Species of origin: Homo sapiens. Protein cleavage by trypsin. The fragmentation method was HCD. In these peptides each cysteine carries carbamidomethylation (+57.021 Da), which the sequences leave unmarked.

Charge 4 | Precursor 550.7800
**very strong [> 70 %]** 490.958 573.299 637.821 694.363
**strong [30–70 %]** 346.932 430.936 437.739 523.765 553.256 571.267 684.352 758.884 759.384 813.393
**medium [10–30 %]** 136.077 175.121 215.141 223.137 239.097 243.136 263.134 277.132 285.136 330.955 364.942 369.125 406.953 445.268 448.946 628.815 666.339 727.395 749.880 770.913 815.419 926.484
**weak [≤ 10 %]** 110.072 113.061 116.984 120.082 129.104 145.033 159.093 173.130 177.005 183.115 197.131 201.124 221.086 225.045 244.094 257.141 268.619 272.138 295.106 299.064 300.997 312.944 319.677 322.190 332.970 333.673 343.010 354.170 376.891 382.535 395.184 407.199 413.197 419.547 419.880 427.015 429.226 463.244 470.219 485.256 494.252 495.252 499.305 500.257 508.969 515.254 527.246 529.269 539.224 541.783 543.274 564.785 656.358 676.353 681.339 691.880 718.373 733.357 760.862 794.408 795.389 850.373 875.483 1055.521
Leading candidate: HFQGTLELEVGDWKDNRR (confidence 99%)
Chemical formula: C96H146N30O30
Monoisotopic mass: 2199.0821 Da
Mass error: +4.0 ppm
Intensity explained: 65%
Bond coverage: 13 of 17
Protein match: Transmembrane protein 62 (TMEM62, Q0P6H9)
Position in protein: 272-289
Order not shown by the fragments: H1-F2, W13-D15, N16-R17
Peak labels:
637.82: y10^2
694.36: y11^2
573.30: y9^2
813.39: b7
523.77: y8^2
437.74: y6^2
571.27: b5
759.38: y12^2 isotope
553.26: b5-H2O
758.88: y12^2
684.35: b6
628.82: y10-H2O^2
243.14: internal-LE
749.88: y12-H2O^2
815.42: y13^2
285.14: b2
223.14: y3^2
215.14: internal-TL
666.34: b6-H2O
445.27: y3
926.48: b8
175.12: y1
277.13: b5-H2O^2
1055.52: b9
495.25: y7^2
333.67: b6-H2O^2
795.39: b7-H2O
110.07: imm(H)
463.24: y11^3
470.22: b4
407.20: b7^2
564.79: y9-NH3^2
395.18: b3-H2O
120.08: imm(F)
656.36: a6
382.54: y9^3
413.20: b3
429.23: y6-NH3^2
543.27: y4-NH3
159.09: imm(W)
197.13: internal-TL-H2O
515.25: y8-NH3^2
257.14: a2
272.14: y4-NH3^2